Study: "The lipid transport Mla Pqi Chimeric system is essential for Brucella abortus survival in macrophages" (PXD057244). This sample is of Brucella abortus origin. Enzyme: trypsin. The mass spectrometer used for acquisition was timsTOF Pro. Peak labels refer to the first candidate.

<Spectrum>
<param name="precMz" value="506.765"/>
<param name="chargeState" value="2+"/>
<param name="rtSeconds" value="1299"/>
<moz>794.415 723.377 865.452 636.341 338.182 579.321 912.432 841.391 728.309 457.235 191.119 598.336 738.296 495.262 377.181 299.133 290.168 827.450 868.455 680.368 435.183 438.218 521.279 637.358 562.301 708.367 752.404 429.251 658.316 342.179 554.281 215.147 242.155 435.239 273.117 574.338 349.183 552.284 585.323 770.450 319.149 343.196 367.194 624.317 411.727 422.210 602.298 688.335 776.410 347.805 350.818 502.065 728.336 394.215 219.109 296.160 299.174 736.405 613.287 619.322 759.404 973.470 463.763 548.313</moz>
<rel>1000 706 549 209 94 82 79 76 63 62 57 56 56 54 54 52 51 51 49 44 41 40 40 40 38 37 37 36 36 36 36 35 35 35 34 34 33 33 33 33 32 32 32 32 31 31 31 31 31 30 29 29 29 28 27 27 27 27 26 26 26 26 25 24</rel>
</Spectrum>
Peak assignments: y2 = 338.182; y4 = 579.321; y4^2 = 290.168; y5 = 636.341; y6 = 723.377; y7 = 794.415; y8 = 865.452; b2 = 219.109; b4 = 377.181; y4-NH3 = 562.301; y5-NH3 = 619.322; y7-H2O = 776.410; b7-NH3 = 658.316; a2 = 191.119; internal SGQ = 273.117
Proposed peptides:
#1 FAASGQLYR (prob. 99%)
Chemical formula: C46H69N13O13; Calculated mass: 1011.5138 Da; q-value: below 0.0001
Probable co-eluting peptide: VAIDDHWR (2+), giving y4 = 613.287; y5 = 728.309; y6 = 841.391; y7 = 912.432